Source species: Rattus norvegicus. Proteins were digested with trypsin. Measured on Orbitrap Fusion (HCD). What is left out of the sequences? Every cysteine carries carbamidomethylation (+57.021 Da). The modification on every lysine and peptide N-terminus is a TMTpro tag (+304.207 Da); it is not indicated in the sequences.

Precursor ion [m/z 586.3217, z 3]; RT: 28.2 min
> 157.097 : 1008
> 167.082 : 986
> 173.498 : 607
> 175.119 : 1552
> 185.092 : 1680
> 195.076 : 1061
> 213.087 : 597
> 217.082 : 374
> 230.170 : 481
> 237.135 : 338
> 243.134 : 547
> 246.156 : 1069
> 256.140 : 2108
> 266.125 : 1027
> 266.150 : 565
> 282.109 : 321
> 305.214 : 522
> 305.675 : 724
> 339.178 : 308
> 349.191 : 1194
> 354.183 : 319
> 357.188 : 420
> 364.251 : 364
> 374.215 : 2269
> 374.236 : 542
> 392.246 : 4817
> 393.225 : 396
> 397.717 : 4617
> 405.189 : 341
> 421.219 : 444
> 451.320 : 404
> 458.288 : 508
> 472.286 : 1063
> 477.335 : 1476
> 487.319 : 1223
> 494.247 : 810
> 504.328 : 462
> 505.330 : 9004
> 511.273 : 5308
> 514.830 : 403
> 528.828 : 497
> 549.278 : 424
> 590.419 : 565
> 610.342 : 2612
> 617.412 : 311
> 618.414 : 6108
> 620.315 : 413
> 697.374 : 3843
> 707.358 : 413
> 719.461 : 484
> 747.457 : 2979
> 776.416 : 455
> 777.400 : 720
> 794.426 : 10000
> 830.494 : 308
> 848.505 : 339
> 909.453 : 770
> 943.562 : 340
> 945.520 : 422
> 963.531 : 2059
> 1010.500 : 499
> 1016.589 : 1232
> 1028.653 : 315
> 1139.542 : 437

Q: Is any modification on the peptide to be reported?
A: No modification to report.

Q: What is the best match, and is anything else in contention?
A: SILETDPSVHQAR
Match confidence: 99%

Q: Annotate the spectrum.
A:
- y1, 175.119
- y2, 246.156
- y3, 374.215
- y4, 511.273
- y4(2+), 256.140
- y5, 610.342
- y5(2+), 305.675
- y6, 697.374
- y6(2+), 349.191
- y7, 794.426
- y7(2+), 397.717
- y8, 909.453
- y9, 1010.500
- y10, 1139.542
- b1, 392.246
- b2, 505.330
- b3, 618.414
- b4, 747.457
- b5, 848.505
- b6, 963.531
- y3-NH3, 357.188
- y4-NH3, 494.247
- y7-H2O, 776.416
- y7-NH3, 777.400
- b2-H2O, 487.319
- b5-H2O, 830.494
- b6-H2O, 945.520
- a1, 364.251
- a2, 477.335
- a3, 590.419
- a4, 719.461
- internal PS-CO, 157.097
- internal PS-H2O, 167.082
- internal PS, 185.092
- internal DP, 213.087
- internal TD, 217.082
- internal VH, 237.135
- internal LE, 243.134
- internal HQ, 266.125
- internal PSVH, 421.219
- internal PSVHQ, 549.278
- internal PSVHQA, 620.315
- tag ion, 305.214

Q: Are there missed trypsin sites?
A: Missed sites: 0.

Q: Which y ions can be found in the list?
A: y1, y2, y3, y4, y5, y6, y7, y8, y9 and y10.